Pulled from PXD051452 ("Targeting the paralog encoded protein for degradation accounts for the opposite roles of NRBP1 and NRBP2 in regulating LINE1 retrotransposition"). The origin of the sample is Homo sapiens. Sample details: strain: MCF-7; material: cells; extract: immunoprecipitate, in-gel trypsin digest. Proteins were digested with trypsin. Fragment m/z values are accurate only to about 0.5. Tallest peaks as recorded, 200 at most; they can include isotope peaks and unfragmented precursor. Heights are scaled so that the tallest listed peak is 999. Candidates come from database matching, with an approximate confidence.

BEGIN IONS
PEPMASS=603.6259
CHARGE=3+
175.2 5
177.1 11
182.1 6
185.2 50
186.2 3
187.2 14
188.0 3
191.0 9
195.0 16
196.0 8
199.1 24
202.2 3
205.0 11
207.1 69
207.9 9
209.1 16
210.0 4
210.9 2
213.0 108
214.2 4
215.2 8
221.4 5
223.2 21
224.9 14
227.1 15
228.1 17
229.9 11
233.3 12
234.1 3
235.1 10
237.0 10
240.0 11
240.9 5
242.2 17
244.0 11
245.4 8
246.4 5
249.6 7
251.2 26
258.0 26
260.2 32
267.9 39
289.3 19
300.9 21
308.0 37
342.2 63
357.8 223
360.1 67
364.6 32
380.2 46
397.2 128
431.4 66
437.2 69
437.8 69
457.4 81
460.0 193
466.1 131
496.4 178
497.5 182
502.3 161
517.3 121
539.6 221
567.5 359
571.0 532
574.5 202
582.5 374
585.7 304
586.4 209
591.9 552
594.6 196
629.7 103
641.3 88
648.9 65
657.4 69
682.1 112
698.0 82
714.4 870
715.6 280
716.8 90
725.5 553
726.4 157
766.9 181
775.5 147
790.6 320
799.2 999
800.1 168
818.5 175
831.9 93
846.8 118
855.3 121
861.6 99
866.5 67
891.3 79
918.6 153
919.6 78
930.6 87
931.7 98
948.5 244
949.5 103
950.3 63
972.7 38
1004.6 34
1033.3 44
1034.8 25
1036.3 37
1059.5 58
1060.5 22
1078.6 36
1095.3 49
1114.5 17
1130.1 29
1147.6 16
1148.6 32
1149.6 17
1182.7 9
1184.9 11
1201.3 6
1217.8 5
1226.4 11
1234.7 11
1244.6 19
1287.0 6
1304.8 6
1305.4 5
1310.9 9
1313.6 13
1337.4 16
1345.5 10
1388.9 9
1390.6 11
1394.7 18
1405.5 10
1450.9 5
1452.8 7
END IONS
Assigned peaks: {"260.2": "y2 +LK", "397.2": "y3 +H", "199.1": "y3++", "496.4": "y4 +V", "567.5": "y5 +A", "714.4": "y6 +F", "357.8": "y6++", "861.6": "y7 +F", "431.4": "y7++", "918.6": "y8 +G", "460.0": "y8++", "517.3": "y9++ +D", "574.5": "y10++ +N", "682.1": "y12++ +SQ", "725.5": "y13++ +S", "799.2": "y14++ +M(ox)", "360.1": "b3 +(+26)-VSM(ox)", "891.3": "b8", "948.5": "b9 +G", "657.4": "b12++ +FFA", "775.5": "b14++ +VH", "831.9": "b15++ +L", "342.2": "b3-H2O", "698.0": "b13-H2O++", "185.2": "a2", "715.6": "y6 M+1", "919.6": "y8 M+1", "949.5": "b9 M+1"}
Proposed sequence: (+26)-VSM(ox)SSQNDGFFAVHLK 75%; none of these 25%
Neutral mass: 1807.856 Da